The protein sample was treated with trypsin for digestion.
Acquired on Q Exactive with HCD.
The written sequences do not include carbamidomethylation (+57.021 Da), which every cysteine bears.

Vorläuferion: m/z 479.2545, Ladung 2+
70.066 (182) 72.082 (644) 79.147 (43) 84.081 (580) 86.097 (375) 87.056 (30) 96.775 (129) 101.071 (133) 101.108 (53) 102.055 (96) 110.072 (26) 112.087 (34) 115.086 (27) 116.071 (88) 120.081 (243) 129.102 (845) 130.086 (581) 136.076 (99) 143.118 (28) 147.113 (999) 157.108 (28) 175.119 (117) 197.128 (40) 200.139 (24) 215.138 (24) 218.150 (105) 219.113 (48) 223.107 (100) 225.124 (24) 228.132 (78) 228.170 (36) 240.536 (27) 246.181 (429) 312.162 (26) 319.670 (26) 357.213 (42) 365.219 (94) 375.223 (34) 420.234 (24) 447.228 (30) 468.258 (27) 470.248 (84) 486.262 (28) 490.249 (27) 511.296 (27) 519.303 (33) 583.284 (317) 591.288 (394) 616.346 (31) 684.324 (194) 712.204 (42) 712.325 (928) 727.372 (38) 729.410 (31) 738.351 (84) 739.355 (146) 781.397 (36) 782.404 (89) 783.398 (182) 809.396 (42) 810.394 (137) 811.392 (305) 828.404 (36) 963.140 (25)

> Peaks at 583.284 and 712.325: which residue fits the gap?
Gap: 129.041 | Match: glutamate (E) | Residue mass: 129.043

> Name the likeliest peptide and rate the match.
(pyro)-QLSRDEVK, secure, 99%

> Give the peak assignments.
imm. V (72.082), imm. K-17 (84.081), imm. L/I (86.097), imm. Q (101.071), imm. K (101.108), imm. E (102.055), imm. R-17 (112.087), y1-18 (129.102), y1-17 (130.086), y1 (147.113), a2 (197.128), b2 (225.124), y2-18 (228.170), y2 (246.181), y3-18 (357.213), y3 (375.223), b4 (468.258), precursor-18^2 (470.248), y4 (490.249), b5 (583.284), b6 (712.325), a7 (783.398), b7 (811.392)

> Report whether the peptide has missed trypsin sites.
Yes, 1: after R4.

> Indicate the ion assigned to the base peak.
mz=147.113; ion=y1; description=the last residue (K), charge 1+

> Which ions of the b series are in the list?
b2, b4, b5, b6 and b7.

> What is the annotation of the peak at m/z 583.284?
It is b5 at m/z 583.284: the first 5 residues (QLSRD), charge 1+.